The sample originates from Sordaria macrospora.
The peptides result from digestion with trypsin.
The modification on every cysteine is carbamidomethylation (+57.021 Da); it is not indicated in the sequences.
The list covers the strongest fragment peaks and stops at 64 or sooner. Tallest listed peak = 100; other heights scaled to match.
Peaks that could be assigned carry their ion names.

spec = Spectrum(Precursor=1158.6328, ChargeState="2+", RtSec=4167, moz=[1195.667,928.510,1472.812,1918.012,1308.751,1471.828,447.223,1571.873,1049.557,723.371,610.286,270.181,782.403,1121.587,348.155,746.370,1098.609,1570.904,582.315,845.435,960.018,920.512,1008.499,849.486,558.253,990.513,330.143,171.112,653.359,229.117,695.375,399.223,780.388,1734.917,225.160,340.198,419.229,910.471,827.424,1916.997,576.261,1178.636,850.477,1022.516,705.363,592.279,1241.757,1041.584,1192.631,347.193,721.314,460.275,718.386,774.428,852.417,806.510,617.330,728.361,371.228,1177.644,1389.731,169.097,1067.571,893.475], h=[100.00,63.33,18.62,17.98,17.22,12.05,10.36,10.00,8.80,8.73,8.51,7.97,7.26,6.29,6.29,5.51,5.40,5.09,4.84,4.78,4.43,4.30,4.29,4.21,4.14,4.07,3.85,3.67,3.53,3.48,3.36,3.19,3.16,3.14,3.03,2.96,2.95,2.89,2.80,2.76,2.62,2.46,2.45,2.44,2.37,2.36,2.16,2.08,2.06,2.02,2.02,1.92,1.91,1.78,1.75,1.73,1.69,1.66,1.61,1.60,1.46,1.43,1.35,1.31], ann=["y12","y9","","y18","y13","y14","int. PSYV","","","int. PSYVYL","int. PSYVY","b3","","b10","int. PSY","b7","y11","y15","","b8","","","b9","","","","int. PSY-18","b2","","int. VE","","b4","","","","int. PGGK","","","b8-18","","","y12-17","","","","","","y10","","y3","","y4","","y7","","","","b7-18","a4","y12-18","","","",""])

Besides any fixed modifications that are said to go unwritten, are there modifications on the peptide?
No modifications to list.

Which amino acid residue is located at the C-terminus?
Residue: lysine (K).

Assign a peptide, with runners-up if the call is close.
GLVEPSYVYLPGIPGGKEIAEK - 0.99